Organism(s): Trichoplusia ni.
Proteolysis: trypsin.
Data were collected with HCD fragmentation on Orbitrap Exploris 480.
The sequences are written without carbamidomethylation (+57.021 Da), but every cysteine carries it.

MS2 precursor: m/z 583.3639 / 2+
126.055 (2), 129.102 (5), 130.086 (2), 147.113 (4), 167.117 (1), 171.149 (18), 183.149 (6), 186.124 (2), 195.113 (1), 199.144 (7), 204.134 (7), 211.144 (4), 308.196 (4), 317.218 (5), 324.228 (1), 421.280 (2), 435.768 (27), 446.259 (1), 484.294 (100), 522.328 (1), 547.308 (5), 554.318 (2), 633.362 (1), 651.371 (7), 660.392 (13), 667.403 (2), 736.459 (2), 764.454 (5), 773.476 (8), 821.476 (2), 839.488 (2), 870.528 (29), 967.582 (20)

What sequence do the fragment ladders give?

The precursor sits at m/z 583.3639 with charge 2+, so the neutral mass is 1164.713 Da.

From the C-terminus, the y series, with water plus one proton (19.018) as its origin:
y1 147.113: +128.095 = K
y2 204.134: +57.021 = G
y3 317.218: +113.084 = L/I
y4 446.259: +129.041 = E
y5 547.308: +101.049 = T
y6 660.392: +113.084 = L/I
y7 773.476: +113.084 = L/I
y8 870.528: +97.052 = P
y9 967.582: +97.054 = P
How far from the last y ion to MH+? 198.14 = perhaps V + V

Partial sequence: (198.14 Da)PPLLTELGK. Leu and Ile weigh the same, so both are written L.

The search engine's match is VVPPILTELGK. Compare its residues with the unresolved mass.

The gap of 198.14 is VV, calculated 198.137.
Its calculated mass is 1164.712 Da, and the precursor gives 1164.713.

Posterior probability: 99%
Peak labels: y9++ = 484.294 | y8 = 870.528 | y8++ = 435.768 | y9 = 967.582 | a2 = 171.149 | y6 = 660.392 | y7 = 773.476 | internal PPILTE = 651.371 | b2 = 199.144 | y2 = 204.134 | internal PI-CO = 183.149 | y5 = 547.308 | y1-H2O = 129.102 | y3 = 317.218 | y1 = 147.113 | internal PI = 211.144 | internal PPI = 308.196 | y2-H2O = 186.124 | internal PILTEL = 667.403 | internal PPIL = 421.280 | y1-NH3 = 130.086 | internal PILTE = 554.318 | y4 = 446.259 | internal PIL = 324.228 | internal PP = 195.113 | internal PPILT = 522.328 | internal PP-CO = 167.117